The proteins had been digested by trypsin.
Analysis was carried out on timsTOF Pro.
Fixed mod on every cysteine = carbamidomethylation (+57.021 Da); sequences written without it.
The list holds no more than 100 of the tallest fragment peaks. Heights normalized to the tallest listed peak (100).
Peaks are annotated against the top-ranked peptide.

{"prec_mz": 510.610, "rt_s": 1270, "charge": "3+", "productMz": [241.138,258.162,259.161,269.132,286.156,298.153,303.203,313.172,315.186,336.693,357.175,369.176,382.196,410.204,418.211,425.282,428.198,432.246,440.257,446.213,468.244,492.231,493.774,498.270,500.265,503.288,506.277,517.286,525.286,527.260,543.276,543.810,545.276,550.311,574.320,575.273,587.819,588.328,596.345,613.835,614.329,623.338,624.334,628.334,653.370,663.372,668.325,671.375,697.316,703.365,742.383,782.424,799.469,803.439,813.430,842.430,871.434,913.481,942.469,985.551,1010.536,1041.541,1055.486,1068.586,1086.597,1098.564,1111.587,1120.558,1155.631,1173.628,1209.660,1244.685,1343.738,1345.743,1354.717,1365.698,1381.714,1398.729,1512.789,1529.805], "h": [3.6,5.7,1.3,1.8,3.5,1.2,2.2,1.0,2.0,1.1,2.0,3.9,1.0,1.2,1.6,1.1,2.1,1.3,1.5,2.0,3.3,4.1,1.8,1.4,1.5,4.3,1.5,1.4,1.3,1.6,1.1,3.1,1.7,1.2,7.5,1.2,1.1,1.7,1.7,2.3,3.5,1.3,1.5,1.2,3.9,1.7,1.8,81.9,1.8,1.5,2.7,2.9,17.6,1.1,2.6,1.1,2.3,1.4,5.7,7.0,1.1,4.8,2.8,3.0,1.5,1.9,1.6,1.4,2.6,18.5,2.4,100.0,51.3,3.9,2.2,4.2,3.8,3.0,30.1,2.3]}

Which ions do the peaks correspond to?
{"303.203": "y3", "432.246": "y4", "503.288": "y5", "574.320": "y6", "671.375": "y7", "799.469": "y8", "985.551": "y9", "1086.597": "y10", "543.810": "y10(2+)", "1173.628": "y11", "1343.738": "y13", "286.156": "b2", "545.276": "b5", "1098.564": "b10", "653.370": "y7-H2O", "1068.586": "y10-H2O", "1155.631": "y11-H2O", "613.835": "y12-H2O(2+)", "614.329": "y12-NH3(2+)", "663.372": "y13-H2O(2+)", "527.260": "b5-H2O", "842.430": "b7-NH3", "1365.698": "b13-H2O", "258.162": "a2", "357.175": "internal-AEVG", "369.176": "internal-PAAE", "468.244": "internal-PAAEV"}

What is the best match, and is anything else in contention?
WVASTWKPAAEVGK
Estimated confidence: 99%

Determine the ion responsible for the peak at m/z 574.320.
Ion y6 is the peak at m/z 574.320: the last 6 residues (AAEVGK), charge 1+.

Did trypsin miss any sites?
Missed sites: 0.